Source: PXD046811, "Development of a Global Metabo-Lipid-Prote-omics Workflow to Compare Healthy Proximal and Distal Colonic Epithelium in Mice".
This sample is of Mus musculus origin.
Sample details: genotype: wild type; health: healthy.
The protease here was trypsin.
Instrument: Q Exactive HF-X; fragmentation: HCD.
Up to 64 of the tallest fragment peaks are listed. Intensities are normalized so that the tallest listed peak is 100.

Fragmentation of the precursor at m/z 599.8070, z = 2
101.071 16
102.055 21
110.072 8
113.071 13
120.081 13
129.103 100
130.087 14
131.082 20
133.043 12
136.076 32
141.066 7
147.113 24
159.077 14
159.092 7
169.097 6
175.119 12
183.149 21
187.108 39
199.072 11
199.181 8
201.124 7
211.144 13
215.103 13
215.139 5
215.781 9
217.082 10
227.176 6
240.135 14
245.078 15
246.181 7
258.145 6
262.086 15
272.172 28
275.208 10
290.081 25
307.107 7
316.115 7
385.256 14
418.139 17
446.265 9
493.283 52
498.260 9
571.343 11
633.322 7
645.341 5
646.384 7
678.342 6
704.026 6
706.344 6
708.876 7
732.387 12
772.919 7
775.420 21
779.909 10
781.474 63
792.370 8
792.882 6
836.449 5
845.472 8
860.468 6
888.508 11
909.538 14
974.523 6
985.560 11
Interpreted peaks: 175.12 (y1) | 272.17 (y2) | 385.26 (y3) | 781.47 (y6) | 909.54 (y7) | 290.08 (b2) | 418.14 (b3) | 133.04 (a1) | 262.09 (a2) | 101.07 (imm Q) | 102.06 (imm E) | 159.09 (imm W)
What it could be: {"C[Carbamidomethyl]EQPLWIPR": "99%"}
Monoisotopic mass: 1197.5965 Da; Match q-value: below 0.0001; From protein: Platelet-activating factor acetylhydrolase 2, cytoplasmic (Pafah2, Q8VDG7); Residues the ladder does not order: C1-E2, P4-W6